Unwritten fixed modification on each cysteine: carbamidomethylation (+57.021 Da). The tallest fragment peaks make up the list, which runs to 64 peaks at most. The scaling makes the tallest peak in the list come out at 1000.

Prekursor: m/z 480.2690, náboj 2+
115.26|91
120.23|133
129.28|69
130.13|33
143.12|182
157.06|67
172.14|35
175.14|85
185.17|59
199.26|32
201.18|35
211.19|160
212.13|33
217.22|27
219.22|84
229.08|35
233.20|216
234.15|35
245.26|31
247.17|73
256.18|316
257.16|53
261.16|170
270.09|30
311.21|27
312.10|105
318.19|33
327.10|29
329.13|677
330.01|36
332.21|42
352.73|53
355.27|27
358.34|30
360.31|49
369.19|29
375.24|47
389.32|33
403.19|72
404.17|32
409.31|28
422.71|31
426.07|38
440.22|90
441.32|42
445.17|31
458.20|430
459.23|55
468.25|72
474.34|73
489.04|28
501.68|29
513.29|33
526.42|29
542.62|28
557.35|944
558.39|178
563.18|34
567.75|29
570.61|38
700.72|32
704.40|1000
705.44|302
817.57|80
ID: AAIFVEPGR (very strong, 99%)
Theoretical neutral mass: 958.5236 Da | Mass error: -0.2 ppm | Explained intensity: 69% | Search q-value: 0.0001
Annotation:
m/z 120.23: F immonium
m/z 143.12: b2
m/z 175.14: y1
m/z 256.18: b3
m/z 311.21: y3-H2O
m/z 312.10: y3-NH3
m/z 329.13: y3
m/z 352.73: y6++
m/z 375.24: a4
m/z 403.19: b4
m/z 440.22: y4-H2O
m/z 458.20: y4
m/z 459.23: y4 isotope
m/z 474.34: a5
m/z 557.35: y5
m/z 558.39: y5 isotope
m/z 704.40: y6
m/z 705.44: y6 isotope
m/z 817.57: y7

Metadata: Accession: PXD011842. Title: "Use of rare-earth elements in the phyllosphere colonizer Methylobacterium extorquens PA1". This sample is of Methylorubrum extorquens PA1 origin. Proteins were digested with trypsin. Instrument used: Orbitrap Fusion. Fragmentation used: HCD. Expect fragment mass errors of up to 0.5 m/z.